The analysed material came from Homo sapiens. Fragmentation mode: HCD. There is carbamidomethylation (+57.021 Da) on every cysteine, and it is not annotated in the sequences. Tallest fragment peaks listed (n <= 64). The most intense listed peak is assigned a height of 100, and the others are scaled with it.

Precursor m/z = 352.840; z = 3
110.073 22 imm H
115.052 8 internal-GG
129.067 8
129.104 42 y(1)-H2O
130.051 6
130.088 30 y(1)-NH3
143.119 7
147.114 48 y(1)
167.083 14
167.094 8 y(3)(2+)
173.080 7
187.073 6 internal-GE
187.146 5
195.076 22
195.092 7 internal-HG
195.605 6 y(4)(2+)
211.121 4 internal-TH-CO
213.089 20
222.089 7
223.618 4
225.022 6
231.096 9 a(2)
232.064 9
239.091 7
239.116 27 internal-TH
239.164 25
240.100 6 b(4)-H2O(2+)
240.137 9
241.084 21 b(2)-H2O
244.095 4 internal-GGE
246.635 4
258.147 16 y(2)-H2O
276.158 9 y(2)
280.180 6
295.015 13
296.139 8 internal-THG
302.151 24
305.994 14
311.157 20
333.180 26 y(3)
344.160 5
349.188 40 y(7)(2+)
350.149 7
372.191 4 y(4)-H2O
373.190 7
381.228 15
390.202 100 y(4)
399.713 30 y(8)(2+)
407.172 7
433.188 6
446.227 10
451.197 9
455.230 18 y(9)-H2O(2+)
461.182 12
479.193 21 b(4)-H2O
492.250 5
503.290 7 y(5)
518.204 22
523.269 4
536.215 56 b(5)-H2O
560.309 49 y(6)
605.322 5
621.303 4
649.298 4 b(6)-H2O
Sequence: EETHGLGGEK
Probability: 0.99
Modified residues: none
Intensity explained: 64%
Protein's organism: Homo sapiens